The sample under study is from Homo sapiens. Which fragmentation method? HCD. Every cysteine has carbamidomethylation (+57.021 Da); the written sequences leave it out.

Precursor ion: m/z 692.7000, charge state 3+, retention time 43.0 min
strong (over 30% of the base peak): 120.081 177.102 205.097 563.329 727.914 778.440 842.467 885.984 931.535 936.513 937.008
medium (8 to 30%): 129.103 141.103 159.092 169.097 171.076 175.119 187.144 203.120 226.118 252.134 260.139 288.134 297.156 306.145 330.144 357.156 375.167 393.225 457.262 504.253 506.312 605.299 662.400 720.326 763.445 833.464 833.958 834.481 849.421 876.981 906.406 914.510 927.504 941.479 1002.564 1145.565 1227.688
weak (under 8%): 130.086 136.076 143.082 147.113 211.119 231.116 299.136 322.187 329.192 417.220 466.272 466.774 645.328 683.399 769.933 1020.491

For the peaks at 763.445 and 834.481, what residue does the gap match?
It works out to 71.036, which fits alanine (A) (residue mass 71.037).

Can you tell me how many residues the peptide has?
20 amino acid residues.

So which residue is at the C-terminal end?
R, that is, arginine.

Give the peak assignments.
175.119 y1 | 322.187 y2 | 393.225 y3 | 506.312 y4 | 563.329 y5 | 662.400 y6 | 763.445 y7 | 834.481 y8 | 931.535 y9 | 466.272 y9^2 | 1002.564 y10 | 1227.688 y12 | 727.914 y14^2 | 778.440 y15^2 | 842.467 y16^2 | 885.984 y17^2 | 936.513 y18^2 | 205.097 b2 | 306.145 b3 | 849.421 b8 | 1145.565 b11 | 914.510 y9-NH3 | 457.262 y9-H2O^2 | 833.464 y16-H2O^2 | 833.958 y16-NH3^2 | 876.981 y17-H2O^2 | 927.504 y18-H2O^2 | 288.134 b3-H2O | 375.167 b4-H2O | 177.102 a2 | 141.103 internal AP-CO | 169.097 internal AP | 226.118 internal PQ | 297.156 internal PQA | 329.192 internal TAR | 120.081 imm(F) | 466.774 y9^2 isotope | 937.008 y18^2 isotope

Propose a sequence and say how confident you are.
GFTSQTARPQAPATVGLAFR
Posterior probability: 0.90
Alternatives: n/a

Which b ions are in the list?
b2, b3, b8 and b11.

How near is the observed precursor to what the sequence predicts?
A theoretical m/z of 692.7044 puts the error at -6.3 ppm.

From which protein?
Elongin-B (ELOB, Q15370), residues 61 to 80.

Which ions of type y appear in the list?
y1, y2, y3, y4, y5, y6, y7, y8, y9, y10, y12, y14, y15, y16, y17 and y18.